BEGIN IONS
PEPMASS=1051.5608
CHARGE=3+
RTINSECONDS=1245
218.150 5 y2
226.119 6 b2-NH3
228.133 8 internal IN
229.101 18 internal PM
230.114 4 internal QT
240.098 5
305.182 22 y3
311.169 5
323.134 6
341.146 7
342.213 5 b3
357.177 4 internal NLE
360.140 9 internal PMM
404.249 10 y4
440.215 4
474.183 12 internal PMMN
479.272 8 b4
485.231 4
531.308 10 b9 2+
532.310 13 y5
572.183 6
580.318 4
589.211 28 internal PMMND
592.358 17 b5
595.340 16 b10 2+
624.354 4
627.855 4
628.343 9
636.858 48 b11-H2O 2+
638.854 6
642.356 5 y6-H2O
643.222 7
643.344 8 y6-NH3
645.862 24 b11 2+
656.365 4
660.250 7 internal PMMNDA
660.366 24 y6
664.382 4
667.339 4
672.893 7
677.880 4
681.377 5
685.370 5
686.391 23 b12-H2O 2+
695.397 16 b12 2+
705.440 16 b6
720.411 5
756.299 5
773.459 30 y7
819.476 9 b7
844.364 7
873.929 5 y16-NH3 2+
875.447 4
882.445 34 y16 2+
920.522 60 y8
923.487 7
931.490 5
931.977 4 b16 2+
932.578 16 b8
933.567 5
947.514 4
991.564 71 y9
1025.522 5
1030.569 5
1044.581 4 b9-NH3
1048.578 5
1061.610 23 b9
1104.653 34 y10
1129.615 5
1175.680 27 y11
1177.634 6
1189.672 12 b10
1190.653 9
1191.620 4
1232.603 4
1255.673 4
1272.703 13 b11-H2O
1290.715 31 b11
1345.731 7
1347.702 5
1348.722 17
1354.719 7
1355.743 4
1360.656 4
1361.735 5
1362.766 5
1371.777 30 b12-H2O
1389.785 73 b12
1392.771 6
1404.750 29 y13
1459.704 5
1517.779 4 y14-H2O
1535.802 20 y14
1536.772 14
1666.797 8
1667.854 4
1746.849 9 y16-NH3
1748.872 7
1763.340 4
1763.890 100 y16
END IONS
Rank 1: NKVHIINLEQTVPMMNDALAFIQQVSAK
Posterior probability: 0.99
Next best: none close
PTMs: none | Theoretical neutral mass: 3151.6522 Da | Precursor error: +2.6 ppm | Matched intensity: 77% | Bond coverage: 23 of 27 | Precursor neutral mass: 3151.661 Da | Order not fixed by the main ion series: N1-V3, P13-M14, A27-K28

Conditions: Recorded for this sample: organism: unclassified Chromatiaceae bacterium; strain: isolate SS13; material: cells. The peptides come from proteins digested with trypsin. Run on Q Exactive HF.